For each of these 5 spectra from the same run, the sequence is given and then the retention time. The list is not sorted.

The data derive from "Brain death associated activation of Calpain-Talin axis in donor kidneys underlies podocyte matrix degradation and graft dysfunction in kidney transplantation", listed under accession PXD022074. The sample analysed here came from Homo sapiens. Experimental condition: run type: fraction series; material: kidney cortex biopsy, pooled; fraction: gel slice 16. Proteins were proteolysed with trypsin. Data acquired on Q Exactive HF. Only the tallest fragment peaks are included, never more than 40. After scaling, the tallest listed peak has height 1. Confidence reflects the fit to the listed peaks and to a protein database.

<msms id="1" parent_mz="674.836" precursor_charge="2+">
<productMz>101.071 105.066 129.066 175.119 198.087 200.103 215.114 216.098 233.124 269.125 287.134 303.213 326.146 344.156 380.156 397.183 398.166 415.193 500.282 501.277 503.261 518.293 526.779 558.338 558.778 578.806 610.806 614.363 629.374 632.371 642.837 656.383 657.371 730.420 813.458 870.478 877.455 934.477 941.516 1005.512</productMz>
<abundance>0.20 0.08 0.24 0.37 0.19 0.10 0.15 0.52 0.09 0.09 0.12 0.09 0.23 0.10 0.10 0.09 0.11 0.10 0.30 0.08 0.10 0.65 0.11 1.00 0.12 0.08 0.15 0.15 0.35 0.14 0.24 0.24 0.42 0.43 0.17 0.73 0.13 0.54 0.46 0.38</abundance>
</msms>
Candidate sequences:
- GASQAGM(ox)TAPGTKR | almost certain
Assigned peaks: 101.071 a2, 129.066 b2, 175.119 y1, 198.087 b3-H2O, 200.103 internal-QA, 216.098 b3, 269.125 internal-ASQ-H2O, 287.134 internal-ASQ, 303.213 y2, 326.146 b4-H2O, 344.156 b4, 397.183 b5-H2O, 398.166 b5-NH3, 415.193 b5, 503.261 y10 2+, 558.338 y5, 558.778 y11-NH3 2+, 578.806 y12-CH4SO 2+, 610.806 y12 2+, 629.374 y6, 642.837 precursor-CH4SO 2+, 730.420 y7, 813.458 y8-CH4SO, 870.478 y9-CH4SO, 877.455 y8, 934.477 y9, 941.516 y10-CH4SO, 1005.512 y10
Elution time: 19.0 minutes

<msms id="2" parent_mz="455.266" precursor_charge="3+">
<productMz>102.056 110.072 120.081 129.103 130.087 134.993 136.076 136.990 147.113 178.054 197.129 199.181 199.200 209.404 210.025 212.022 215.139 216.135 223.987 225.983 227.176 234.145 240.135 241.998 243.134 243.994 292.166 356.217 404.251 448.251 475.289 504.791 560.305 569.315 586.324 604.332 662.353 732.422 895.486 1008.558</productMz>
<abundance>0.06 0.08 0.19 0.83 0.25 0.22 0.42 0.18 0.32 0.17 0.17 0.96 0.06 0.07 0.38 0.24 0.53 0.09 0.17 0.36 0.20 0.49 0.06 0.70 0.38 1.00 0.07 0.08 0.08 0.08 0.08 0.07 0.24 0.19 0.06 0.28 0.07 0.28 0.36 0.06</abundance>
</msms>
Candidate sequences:
- LIELYKEAGISK | almost certain
Assigned peaks: 102.056 Imm-E, 129.103 y1-H2O, 130.087 y1-NH3, 136.076 Imm-Y, 147.113 y1, 199.181 a2, 215.139 internal-IE-CO, 216.135 y2-H2O, 227.176 b2, 234.145 y2, 243.134 internal-IE, 292.166 internal-YK, 356.217 b3, 404.251 y4, 448.251 y8 2+, 475.289 y5, 504.791 y9 2+, 560.305 y10-H2O 2+, 569.315 y10 2+, 586.324 y6-H2O, 604.332 y6, 732.422 y7, 895.486 y8
Elution time: 42.5 minutes

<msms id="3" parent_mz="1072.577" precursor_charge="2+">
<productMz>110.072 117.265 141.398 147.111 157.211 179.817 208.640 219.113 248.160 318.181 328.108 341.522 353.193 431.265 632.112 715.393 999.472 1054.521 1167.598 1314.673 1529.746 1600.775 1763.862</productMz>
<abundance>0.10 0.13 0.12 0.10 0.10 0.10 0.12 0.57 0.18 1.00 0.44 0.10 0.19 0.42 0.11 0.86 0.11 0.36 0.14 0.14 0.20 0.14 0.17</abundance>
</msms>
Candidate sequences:
- AFVILASQFLSHDPEQLTK | almost certain
Assigned peaks: 110.072 Imm-H, 147.111 y1, 219.113 b2, 248.160 y2, 318.181 b3, 431.265 b4, 715.393 y6, 1054.521 y9, 1167.598 y10, 1314.673 y11, 1529.746 y13, 1600.775 y14
Elution time: 62.6 minutes

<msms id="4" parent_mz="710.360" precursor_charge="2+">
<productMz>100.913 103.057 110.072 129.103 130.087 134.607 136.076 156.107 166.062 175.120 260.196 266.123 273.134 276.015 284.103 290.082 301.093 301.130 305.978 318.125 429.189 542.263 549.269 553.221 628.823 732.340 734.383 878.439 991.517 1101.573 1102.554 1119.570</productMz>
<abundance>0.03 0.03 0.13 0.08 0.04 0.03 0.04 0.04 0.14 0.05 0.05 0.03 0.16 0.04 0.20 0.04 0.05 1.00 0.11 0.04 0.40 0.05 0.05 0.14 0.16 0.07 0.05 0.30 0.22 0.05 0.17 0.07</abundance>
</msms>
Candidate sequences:
- YHQIGSGKC(cam)EIK | highly likely
Assigned peaks: 110.072 Imm-H, 129.103 y1-H2O, 130.087 y1-NH3, 136.076 Imm-Y, 260.196 y2, 266.123 internal-HQ, 273.134 a2, 290.082 internal-C(cam)E, 301.130 b2, 429.189 b3, 542.263 b4, 549.269 y4, 628.823 y11 2+, 734.383 y6, 878.439 y8, 991.517 y9, 1101.573 y10-H2O, 1102.554 y10-NH3, 1119.570 y10
Elution time: 23.0 minutes

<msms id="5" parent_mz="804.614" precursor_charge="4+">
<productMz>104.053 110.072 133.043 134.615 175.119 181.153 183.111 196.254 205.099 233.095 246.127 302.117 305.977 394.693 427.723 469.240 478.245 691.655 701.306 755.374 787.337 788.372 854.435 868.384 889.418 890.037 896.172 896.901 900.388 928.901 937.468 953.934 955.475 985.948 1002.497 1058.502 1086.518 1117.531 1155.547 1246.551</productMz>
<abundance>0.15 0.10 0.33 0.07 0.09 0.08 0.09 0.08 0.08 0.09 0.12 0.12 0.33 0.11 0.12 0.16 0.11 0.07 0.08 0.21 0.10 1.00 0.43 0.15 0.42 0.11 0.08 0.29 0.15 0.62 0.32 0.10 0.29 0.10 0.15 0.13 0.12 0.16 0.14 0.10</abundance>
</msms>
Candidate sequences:
- ESDRPVAVTMC(cam)IGPEGDM(ox)HDITPGEC(cam)AVR | almost certain
Assigned peaks: 104.053 Imm-M, 110.072 Imm-H, 133.043 Imm-C(cam), 175.119 y1, 205.099 internal-TM-CO, 233.095 internal-TM, 394.693 y7 2+, 427.723 b8 2+, 469.240 b9-H2O 2+, 478.245 b9 2+, 701.306 y12 2+, 755.374 b7, 787.337 y14 2+, 788.372 y7, 854.435 b8, 868.384 y16-CH4SO 2+, 889.418 y8, 896.901 y17-CH4SO 2+, 900.388 y16 2+, 928.901 y17 2+, 937.468 b9-H2O, 955.475 b9, 1002.497 y9, 1086.518 b10, 1117.531 y10, 1246.551 b11
Elution time: 46.0 minutes